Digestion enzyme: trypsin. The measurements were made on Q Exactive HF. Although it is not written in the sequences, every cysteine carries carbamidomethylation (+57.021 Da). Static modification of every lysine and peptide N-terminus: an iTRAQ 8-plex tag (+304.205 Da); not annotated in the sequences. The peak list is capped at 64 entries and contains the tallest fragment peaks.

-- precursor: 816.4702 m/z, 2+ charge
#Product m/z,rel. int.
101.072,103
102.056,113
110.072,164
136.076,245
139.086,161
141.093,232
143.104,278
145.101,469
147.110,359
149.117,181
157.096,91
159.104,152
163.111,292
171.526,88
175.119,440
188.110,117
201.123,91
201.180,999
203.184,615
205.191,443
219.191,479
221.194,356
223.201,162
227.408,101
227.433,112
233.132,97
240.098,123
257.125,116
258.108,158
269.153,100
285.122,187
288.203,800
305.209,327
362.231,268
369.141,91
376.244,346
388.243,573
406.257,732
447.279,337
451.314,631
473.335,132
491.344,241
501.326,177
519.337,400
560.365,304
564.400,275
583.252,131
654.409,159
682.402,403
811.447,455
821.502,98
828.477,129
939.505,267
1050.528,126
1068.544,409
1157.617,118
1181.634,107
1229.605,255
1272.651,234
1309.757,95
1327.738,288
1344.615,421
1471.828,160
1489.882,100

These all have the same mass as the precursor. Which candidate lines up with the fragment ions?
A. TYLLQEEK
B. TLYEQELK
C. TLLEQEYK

The answer is TLYEQELK, option B.

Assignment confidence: probable, 95%
Fragment matches:
mz,ion
451.314,y1
564.400,y2
821.502,y4
406.257,b1
519.337,b2
682.402,b3
811.447,b4
939.505,b5
1068.544,b6
1181.634,b7
501.326,b2-H2O
1050.528,b6-H2O
491.344,a2
654.409,a3
101.072,immonium Q
102.056,immonium E
136.076,immonium Y
305.209,intact tag